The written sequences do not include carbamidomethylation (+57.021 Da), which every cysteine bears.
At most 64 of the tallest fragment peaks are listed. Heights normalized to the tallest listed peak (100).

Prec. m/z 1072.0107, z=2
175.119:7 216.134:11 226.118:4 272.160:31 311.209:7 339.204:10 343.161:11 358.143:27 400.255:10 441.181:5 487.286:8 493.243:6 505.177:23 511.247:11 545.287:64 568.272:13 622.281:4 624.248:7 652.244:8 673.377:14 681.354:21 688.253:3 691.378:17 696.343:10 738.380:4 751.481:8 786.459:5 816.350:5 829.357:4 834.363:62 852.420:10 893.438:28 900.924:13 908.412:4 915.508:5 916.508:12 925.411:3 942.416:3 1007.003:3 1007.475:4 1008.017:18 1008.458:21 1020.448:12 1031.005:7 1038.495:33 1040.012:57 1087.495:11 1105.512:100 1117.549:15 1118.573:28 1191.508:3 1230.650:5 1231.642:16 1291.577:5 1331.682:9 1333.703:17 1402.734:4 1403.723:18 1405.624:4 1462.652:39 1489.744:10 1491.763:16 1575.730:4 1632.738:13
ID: IGGDPAGLGNWPN[Deamidated]SDGFSKPGV
Confidence in the match: 0.98
PTMs: deamidation on N13; Monoisotopic mass: 2142.0018 Da; Mass error: +2.4 ppm; Matched intensity: 48%; Backbone bonds with an ion: 13 of 21; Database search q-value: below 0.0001; Observed mass: 2142.007 Da
Annotated peaks:
m/z 216.134: int(SK)
m/z 226.118: int(PAG)
m/z 272.160: y3
m/z 339.204: int(PAGL)
m/z 343.161: b4
m/z 400.255: y4
m/z 487.286: y5
m/z 493.243: b6-H2O
m/z 511.247: b6
m/z 568.272: b7
m/z 673.377: y7-H2O
m/z 681.354: b8
m/z 691.378: y7
m/z 738.380: b9
m/z 852.420: b10
m/z 893.438: y9
m/z 900.924: y18²⁺
m/z 1008.458: y10
m/z 1038.495: b11
m/z 1087.495: y11-H2O
m/z 1105.512: y11
m/z 1117.549: b12-H2O
m/z 1291.577: y12
m/z 1405.624: y13
m/z 1462.652: y14
m/z 1575.730: y15
m/z 1632.738: y16

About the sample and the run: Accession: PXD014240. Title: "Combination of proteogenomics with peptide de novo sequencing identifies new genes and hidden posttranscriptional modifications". This one is from Sordaria macrospora. Sample details: strain: R19027 (wild type); genotype: wild type; genome: PRJNA391581; material: mycelium; time: 7 days; medium: BMM liquid medium; method: trypsin digestion, pH 8. The sample was digested using trypsin.